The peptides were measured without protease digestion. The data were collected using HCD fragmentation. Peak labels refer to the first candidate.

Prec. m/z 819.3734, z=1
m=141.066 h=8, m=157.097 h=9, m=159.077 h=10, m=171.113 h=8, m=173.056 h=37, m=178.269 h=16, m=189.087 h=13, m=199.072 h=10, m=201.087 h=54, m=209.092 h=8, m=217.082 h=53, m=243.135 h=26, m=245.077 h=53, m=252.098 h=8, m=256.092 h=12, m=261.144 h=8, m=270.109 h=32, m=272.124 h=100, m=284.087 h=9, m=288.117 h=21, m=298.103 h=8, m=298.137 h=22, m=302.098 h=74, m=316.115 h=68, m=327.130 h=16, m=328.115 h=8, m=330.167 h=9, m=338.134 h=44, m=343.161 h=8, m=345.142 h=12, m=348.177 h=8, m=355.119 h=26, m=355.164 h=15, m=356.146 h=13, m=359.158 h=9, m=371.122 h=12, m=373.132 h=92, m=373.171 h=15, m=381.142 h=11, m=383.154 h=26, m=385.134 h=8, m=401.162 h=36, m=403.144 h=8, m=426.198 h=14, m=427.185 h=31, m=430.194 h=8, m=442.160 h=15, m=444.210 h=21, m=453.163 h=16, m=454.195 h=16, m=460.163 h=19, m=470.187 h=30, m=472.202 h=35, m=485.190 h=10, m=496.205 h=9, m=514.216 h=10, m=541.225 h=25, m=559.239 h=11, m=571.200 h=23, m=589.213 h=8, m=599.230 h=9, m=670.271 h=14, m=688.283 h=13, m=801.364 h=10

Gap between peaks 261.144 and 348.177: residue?
For a gap of 87.033, the match is serine (S), with residue mass 87.032.

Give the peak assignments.
b2 157.097, y2-18 243.135, y2 261.144, internal EAS-18 270.109, b3 272.124, internal GDE-18 284.087, internal EAS 288.117, internal DEA-18 298.103, internal GDE 302.098, internal DEA 316.115, y3-18 330.167, y3 348.177, a4 373.171, b4-18 383.154, b4 401.162, internal DEAS 403.144, a5 444.210, b5-18 454.195, b5 472.202, b6-18 541.225, b6 559.239, b7-18 670.271, b7 688.283, precursor-18 801.364

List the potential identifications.
VGDEASEL (99%)

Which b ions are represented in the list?
b2, b3, b4, b5, b6 and b7.